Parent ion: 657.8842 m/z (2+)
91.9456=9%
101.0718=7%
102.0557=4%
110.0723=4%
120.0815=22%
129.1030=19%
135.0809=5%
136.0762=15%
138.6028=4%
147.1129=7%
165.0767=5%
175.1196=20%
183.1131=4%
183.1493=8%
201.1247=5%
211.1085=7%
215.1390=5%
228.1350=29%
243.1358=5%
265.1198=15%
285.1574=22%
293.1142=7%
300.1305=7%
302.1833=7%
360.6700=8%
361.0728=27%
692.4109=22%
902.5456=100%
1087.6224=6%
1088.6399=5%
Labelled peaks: 175.1196: y1 +R, 692.4109: y6, 902.5456: y8 +PI, 1087.6224: y10 +GQ, 228.1350: b2 +LN, 285.1574: b3 +G, 211.1085: b2-NH3, 300.1305: internal-NGQ, 101.0718: Imm-Q, 120.0815: Imm-F
Rank 1: LNGQPIGSFLIR
Match confidence: 90%
Modifications: none
Chemical formula: C60H99N17O16
Precursor mass error: +6.3 ppm
Intensity explained: 59%
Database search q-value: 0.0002
Protein: Dual specificity protein kinase shkC (shkC, Q54Y55)
Position in protein: 410-421
Order taken from the database: L1-N2, P5-I6, G7-I11

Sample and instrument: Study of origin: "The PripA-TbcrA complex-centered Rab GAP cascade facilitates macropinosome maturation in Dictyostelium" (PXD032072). This one is from Dictyostelium discoideum. Peptides were produced with trypsin as the protease. Mass spectrometer: Q Exactive. Fragmentation method: HCD.